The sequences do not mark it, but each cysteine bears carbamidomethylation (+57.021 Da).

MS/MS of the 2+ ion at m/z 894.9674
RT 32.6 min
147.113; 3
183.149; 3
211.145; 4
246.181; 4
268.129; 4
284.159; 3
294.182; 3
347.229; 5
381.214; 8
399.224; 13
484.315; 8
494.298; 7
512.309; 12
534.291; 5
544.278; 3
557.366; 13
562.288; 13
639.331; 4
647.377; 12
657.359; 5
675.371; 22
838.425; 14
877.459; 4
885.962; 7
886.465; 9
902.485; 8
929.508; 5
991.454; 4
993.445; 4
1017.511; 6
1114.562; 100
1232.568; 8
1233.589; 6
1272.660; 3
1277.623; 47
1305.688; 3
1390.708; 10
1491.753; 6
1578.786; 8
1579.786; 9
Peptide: LPSTLYPDSEEPITVK
Estimated confidence: firm, 99%
Alternative assignments: nothing close
Chemical formula: C81H129N17O28 | Theoretical neutral mass: 1787.9193 Da | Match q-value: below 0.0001 | Measured neutral mass: 1787.920 Da | Order not fixed by the main ion series: S9-E11, P12-I13
Assignments: y1 147.113; y2 246.181; y3 347.229; y5 557.366; y8 902.485; y9 1017.511; y10 1114.562; y11 1277.623; y12 1390.708; y13 1491.753; y14 1578.786; y15++ 838.425; b2 211.145; b4 399.224; b5 512.309; b6 675.371; b11 1232.568; b4-H2O 381.214; b5-H2O 494.298; b6-H2O 657.359; a2 183.149; a5 484.315; a6 647.377; parent-H2O++ 885.962; internal PSTLY 562.288; parent-H2O++ M+1 886.465; y14 M+1 1579.786

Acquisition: This sample is of Ferrimicrobium acidiphilum DSM 19497 origin. Digest: trypsin. Acquisition: HCD on Orbitrap Fusion.